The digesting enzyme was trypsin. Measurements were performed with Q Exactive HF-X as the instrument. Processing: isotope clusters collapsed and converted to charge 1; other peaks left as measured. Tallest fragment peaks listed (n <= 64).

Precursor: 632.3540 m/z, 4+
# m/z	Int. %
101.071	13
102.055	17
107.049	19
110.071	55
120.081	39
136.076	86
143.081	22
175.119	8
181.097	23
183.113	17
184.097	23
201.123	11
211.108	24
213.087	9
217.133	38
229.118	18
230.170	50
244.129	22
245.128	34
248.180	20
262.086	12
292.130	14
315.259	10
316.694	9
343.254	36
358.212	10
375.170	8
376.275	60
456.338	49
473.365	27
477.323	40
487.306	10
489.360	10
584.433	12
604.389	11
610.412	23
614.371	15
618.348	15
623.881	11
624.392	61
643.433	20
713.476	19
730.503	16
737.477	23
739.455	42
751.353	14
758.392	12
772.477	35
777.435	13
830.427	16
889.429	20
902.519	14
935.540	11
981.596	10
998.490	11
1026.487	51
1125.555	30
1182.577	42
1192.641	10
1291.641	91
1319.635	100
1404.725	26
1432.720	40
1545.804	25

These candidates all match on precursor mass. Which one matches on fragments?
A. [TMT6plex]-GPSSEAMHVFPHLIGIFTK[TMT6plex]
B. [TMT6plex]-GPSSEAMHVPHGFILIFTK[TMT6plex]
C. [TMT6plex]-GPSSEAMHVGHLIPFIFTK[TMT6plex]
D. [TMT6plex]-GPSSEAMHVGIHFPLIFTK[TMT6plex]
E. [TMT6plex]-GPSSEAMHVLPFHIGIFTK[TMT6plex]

C, i.e. [TMT6plex]-GPSSEAMHVGHLIPFIFTK[TMT6plex]. Matches (b and y ions) = 8 for A, 8 for B, 14 for C, 10 for D and 8 for E.

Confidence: 0.99
Annotation:
- 376.275: y(1)+
- 477.323: y(2)+
- 624.392: y(3)+
- 737.477: y(4)+
- 981.596: y(6)+
- 604.389: y(8)++
- 758.392: b(6)+
- 889.429: b(7)+
- 1026.487: b(8)+
- 1125.555: b(9)+
- 1182.577: b(10)+
- 1319.635: b(11)+
- 1432.720: b(12)+
- 1545.804: b(13)+
- 998.490: a(8)+
- 1291.641: a(11)+
- 1404.725: a(12)+
- 358.212: int. IPF
- 102.055: imm. E
- 110.071: imm. H
- 120.081: imm. F
- 230.170: tag ion